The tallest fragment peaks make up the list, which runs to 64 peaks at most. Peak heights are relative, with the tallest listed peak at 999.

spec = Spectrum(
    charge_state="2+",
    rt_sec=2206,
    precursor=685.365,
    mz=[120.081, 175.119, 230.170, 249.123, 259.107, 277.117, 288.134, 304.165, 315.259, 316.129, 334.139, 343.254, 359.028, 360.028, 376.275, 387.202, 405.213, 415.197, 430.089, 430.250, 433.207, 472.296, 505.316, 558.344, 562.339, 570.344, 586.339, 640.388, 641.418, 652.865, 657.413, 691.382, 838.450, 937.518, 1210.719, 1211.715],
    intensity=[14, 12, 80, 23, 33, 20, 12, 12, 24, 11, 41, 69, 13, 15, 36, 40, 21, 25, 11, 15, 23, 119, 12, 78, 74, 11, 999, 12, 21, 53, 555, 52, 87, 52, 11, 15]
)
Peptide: EFGVVFEGEK(tmt)
Assignment confidence: 99%
Modified residues: a TMT 6/10/11-plex tag on K10
Molecular formula: C61[13C]4H97N12[15N]O19
Monoisotopic mass: 1368.7128 Da
Explained intensity: 22%
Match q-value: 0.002
Stretches of unproven order: E1-F2
Explained peaks:
376.28 y1
505.32 y2
562.34 y3
691.38 y4
838.45 y5
937.52 y6
277.12 b2
334.14 b3
433.21 b4
259.11 b2-H2O
316.13 b3-H2O
415.20 b4-H2O
249.12 a2
405.21 a4
120.08 F immonium
230.17 intact tag

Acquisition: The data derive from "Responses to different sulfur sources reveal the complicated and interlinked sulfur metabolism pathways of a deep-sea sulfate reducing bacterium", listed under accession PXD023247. Derived from Oceanidesulfovibrio marinus. Conditions of this sample: run type: fraction series; strain: CS1; material: cells. Protein cleavage by trypsin. Fragmentation was carried out by HCD, with Q Exactive Plus as the instrument.